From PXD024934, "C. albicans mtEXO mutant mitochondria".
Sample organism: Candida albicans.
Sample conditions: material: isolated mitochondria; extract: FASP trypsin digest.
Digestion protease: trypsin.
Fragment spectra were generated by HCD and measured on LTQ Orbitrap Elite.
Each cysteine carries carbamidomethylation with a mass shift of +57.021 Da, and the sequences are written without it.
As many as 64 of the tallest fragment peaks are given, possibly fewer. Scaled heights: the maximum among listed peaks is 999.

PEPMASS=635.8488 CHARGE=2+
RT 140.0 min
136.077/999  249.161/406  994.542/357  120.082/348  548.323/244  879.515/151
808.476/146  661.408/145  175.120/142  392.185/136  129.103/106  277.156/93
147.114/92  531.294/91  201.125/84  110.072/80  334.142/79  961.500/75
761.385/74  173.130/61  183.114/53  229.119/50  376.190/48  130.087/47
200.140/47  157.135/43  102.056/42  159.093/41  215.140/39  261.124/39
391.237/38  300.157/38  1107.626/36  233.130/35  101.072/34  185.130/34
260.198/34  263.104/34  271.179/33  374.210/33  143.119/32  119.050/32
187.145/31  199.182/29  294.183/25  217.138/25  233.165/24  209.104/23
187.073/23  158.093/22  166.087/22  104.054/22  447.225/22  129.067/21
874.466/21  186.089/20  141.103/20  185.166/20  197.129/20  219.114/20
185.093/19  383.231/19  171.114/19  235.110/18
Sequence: YLDAFLPYLR [very high, 99%]
Mods: none; Elemental formula: C63H91N13O15; Precursor mass error: +5.7 ppm; Matched intensity: 72%; Bonds covered: 7 of 9; From protein: Importin-95 (CAALFM_C102240WA, Q59VX7); Position in protein: 646-655; Precursor neutral mass: 1269.683 Da; Order taken from the database: P7-L9
What each peak is: 136.077 -> Y immonium, 249.161 -> a2, 994.542 -> y8, 120.082 -> F immonium, 548.323 -> y4, 879.515 -> y7, 808.476 -> y6, 661.408 -> y5, 175.120 -> y1, 392.185 -> b3, 277.156 -> b2, 531.294 -> y4-NH3, 201.125 -> internal LD-CO, 334.142 -> internal DAF, 229.119 -> internal LD, 261.124 -> internal PY, 300.157 -> internal LDA, 1107.626 -> y9, 233.130 -> internal PY-CO, 271.179 -> y2-NH3, 374.210 -> internal LPY, 187.073 -> internal DA, 158.093 -> y1-NH3, 447.225 -> internal LDAF, 219.114 -> internal AF